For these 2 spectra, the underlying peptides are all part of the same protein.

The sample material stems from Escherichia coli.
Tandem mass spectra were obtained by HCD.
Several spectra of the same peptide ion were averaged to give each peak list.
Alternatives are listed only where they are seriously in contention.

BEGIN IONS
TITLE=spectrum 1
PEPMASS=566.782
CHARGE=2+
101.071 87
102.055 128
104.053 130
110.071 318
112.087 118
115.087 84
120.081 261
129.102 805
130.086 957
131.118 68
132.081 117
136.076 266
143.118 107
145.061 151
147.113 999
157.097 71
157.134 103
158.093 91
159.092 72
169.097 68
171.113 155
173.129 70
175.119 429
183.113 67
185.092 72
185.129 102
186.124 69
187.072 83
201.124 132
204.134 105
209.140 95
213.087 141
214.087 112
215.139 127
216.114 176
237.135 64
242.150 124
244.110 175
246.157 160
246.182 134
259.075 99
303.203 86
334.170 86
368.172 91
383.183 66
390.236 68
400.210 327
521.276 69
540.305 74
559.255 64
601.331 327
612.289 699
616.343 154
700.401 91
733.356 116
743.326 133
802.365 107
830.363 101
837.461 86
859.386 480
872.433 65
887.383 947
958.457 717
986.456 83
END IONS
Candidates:
1) GWRPDMSGVK: 99%
Annotation:
104.053 M immonium
112.087 R-NH3 immonium
129.102 y1-H2O
130.086 y1-NH3
145.061 internal SG
147.113 y1
157.097 internal GV
159.092 W immonium
185.092 internal PD-CO
213.087 internal PD
216.114 a2
244.110 b2
246.182 y2
303.203 y3
383.183 b3-NH3
390.236 y4
400.210 b3
521.276 y5
612.289 b5
733.356 y7
743.326 b6
802.365 a7
830.363 b7
859.386 a8
872.433 y8-NH3
887.383 b8
958.457 a9
986.456 b9

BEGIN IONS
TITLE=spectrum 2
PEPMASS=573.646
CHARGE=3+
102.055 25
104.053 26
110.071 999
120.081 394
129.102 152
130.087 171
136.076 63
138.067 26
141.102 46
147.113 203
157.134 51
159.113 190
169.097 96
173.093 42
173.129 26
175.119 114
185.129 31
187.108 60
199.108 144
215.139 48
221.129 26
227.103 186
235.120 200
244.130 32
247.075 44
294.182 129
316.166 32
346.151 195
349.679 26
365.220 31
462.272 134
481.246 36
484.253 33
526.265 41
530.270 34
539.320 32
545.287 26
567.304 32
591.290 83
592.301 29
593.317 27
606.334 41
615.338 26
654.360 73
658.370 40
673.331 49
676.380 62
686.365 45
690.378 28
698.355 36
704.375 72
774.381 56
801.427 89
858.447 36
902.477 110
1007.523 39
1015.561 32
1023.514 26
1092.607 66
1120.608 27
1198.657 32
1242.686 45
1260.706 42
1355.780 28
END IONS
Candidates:
1) HPEIGGLLTFGIPAFK with a sodium ion in place of a proton (+21.982 Da); the site is not settled: 99%
Annotation:
102.055 E immonium
110.071 H immonium
120.081 F immonium
169.097 y1
199.108 internal PE-CO
215.139 internal LT
227.103 internal PE
235.120 b2
316.166 y2
346.151 b3-H2O
484.253 y4
591.290 b6
592.301 b6 isotope
654.360 y6
676.380 a7
686.365 b7-H2O
704.375 b7
801.427 y7
902.477 y8
1015.561 y9
1242.686 y12
1355.780 y13

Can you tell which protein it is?
Glutamate synthase [NADPH] small chain (gltD, P09832).

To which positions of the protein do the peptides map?
GWRPDMSGVK (134-143), HPEIGGLLTFGIPAFK (178-193).

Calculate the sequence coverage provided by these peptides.
Coverage by residue: 26 of 472 (6%).